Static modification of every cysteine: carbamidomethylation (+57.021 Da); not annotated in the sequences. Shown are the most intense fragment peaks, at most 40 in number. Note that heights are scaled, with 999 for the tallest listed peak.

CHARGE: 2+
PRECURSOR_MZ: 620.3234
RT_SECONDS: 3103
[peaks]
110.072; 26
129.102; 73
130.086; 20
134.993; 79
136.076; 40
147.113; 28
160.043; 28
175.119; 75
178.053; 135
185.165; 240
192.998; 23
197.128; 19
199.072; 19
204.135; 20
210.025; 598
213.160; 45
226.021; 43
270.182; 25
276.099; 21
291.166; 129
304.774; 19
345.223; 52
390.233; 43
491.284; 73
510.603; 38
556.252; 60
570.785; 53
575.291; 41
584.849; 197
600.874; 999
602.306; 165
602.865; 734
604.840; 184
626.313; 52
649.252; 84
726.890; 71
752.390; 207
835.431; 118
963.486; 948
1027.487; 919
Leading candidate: VIGAM[Oxidation]FNTVSGK, 0.99
Modifications: oxidation on M5; Elemental formula: C54H90N14O17S; Intensity explained: 44%; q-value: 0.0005; From protein: UDP-glucose 6-dehydrogenase (EZY12, A2PZC3); Protein's organism: Chlamydomonas reinhardtii; Order taken from the database: A4-M5, F6-N7
Peak identities:
  963.486 y10-CH4SO
  1027.487 y10
  185.165 a2
  752.390 y7
  291.166 y3
  835.431 y8-CH4SO
  129.102 y1-H2O
  491.284 y5
  570.785 y11++
  213.160 b2
  390.233 y4
  147.113 y1
  270.182 b3
  276.099 internal GAM[Oxidation]
  204.135 y2
  130.086 y1-NH3

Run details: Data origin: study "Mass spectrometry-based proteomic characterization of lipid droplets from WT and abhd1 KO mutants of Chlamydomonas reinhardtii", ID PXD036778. Organism of origin: Chlamydomonas reinhardtii. Sample conditions: material: isolated lipid droplets; treatment: nitrogen starvation; genotype: abhd1-2 knockout. For digestion, trypsin was used. The measurements were made on Q Exactive HF.